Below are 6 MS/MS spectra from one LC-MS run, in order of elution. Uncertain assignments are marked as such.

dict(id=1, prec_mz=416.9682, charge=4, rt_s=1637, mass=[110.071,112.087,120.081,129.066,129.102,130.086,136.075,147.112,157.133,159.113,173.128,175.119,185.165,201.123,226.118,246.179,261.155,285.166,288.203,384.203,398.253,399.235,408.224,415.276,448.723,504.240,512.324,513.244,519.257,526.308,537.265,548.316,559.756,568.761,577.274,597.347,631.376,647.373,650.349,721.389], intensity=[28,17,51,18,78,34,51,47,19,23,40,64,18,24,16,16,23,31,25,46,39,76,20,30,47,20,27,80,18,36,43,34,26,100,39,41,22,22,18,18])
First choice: KAQALQEECGYLRR, probability 90%
Precursor error: -1.6 ppm
Explained peaks:
m/z 112.087: immonium R-NH3
m/z 136.075: immonium Y
m/z 175.119: y1
m/z 384.203: y6²⁺
m/z 399.235: b4
m/z 448.723: y7²⁺
m/z 504.240: y8-H2O²⁺
m/z 512.324: b5
m/z 513.244: y8²⁺
m/z 568.761: y9-NH3²⁺
m/z 577.274: y9²⁺

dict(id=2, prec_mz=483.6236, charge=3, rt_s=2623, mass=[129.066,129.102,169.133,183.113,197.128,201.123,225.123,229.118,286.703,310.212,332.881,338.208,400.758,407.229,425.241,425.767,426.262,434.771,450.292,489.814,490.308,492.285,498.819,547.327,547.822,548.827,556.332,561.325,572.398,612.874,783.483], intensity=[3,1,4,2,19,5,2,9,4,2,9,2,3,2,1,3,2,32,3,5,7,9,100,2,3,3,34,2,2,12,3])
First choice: [-18.0106]-EIIDPVLDRIRK, probability 75%
Explained peaks:
m/z 129.102: y1-H2O
m/z 197.128: a2
m/z 201.123: internal ID-CO
m/z 225.123: b2
m/z 229.118: internal ID
m/z 286.703: y4²⁺
m/z 310.212: a3
m/z 338.208: b3
m/z 400.758: y6²⁺
m/z 425.241: internal IDPV
m/z 450.292: y7²⁺
m/z 489.814: y8-H2O²⁺
m/z 490.308: y8-NH3²⁺
m/z 498.819: y8²⁺
m/z 547.327: y9-H2O²⁺
m/z 547.822: y9-NH3²⁺
m/z 556.332: y9²⁺
m/z 572.398: y4
m/z 612.874: y10²⁺
m/z 783.483: y6-NH3

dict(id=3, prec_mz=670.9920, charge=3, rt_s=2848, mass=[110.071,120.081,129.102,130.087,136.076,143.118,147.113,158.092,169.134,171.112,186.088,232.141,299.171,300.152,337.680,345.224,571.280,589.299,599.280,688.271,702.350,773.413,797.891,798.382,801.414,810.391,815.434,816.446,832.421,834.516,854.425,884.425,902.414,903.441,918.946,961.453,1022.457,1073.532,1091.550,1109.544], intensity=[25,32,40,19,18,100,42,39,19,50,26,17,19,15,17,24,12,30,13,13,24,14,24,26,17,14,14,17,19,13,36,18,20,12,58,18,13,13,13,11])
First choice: HRGFGFVTFENEDVVEK via the M+1 peak, probability 70% or HRGFGFVTFEN[+0.9840]EDVVEK, probability 5%
A deamidated peptide is hard to tell from a heavier isotope of the unmodified one.
Explained peaks for the leading candidate:
m/z 110.071: immonium H
m/z 120.081: immonium F
m/z 129.102: y1-H2O
m/z 130.087: y1-NH3
m/z 147.113: y1
m/z 702.350: b6
m/z 801.414: b7
m/z 961.453: y8

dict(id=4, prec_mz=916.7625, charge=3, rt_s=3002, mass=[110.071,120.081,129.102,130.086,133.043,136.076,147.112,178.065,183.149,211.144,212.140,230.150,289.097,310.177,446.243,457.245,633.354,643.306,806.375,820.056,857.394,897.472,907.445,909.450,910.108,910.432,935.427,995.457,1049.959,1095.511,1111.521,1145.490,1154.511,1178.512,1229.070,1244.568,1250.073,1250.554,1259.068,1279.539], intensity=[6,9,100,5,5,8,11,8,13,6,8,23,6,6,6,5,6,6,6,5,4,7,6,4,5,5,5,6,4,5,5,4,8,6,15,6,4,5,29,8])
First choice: TKPIW[+31.9898]TRNPDDITNEEYGEFYK, probability 35%
Explained peaks:
m/z 120.081: immonium F
m/z 129.102: y1-H2O
m/z 130.086: y1-NH3
m/z 136.076: immonium Y
m/z 147.112: y1
m/z 212.140: b2-H2O
m/z 230.150: b2
m/z 310.177: y2
m/z 457.245: y3
m/z 643.306: y5
m/z 806.375: y6
m/z 907.445: b15²⁺
m/z 935.427: y7
m/z 995.457: y16²⁺
m/z 1178.512: y9
m/z 1279.539: y10

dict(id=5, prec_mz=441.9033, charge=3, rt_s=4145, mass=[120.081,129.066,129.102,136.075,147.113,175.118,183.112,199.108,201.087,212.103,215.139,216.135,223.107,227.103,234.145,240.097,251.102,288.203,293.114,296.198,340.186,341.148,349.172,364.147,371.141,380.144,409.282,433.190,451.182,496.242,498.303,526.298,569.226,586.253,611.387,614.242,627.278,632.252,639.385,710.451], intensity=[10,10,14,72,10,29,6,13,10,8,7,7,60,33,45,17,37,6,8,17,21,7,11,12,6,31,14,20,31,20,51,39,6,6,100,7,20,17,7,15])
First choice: SYEAYVLN[-17.0265]IIR, probability 75%
Explained peaks:
m/z 136.075: immonium Y
m/z 175.118: y1
m/z 201.087: internal EA
m/z 223.107: a2
m/z 251.102: b2
m/z 288.203: y2
m/z 293.114: internal YE
m/z 364.147: internal YEA
m/z 380.144: b3
m/z 451.182: b4
m/z 498.303: y4
m/z 586.253: a5
m/z 611.387: y5
m/z 614.242: b5
m/z 710.451: y6

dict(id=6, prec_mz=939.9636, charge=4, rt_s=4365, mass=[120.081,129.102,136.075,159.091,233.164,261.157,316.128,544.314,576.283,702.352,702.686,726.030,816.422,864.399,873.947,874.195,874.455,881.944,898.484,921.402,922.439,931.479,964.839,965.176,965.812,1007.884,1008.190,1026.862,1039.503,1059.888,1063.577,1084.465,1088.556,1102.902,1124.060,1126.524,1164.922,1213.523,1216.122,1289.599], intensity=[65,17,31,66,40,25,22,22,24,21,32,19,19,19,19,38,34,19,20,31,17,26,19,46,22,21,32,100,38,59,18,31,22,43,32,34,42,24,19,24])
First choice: STDRVLGAHILGPGAGEMVNEAALALEYGASCEDIAR, probability 90%
Precursor error: +0.2 ppm
Explained peaks:
m/z 136.075: immonium Y
m/z 702.352: b21³⁺
m/z 702.686: b21³⁺ iso1
m/z 726.030: b22³⁺
m/z 816.422: b17²⁺
m/z 864.399: y8
m/z 881.944: b18²⁺
m/z 921.402: y9
m/z 931.479: b19²⁺
m/z 1084.465: y10
m/z 1088.556: b22²⁺
m/z 1124.060: b23²⁺
m/z 1213.523: y11
m/z 1216.122: b25²⁺

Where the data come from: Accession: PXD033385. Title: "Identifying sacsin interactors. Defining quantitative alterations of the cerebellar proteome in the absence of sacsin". The study covers Homo sapiens and Mus musculus. Recorded for this sample: strain: C57BL/6; material: cerebellum; genotype: wild type; extract: whole tissue lysate (8 M urea); method: Orbitrap Exploris 480. The digestion used trypsin. Fragmentation mode: HCD.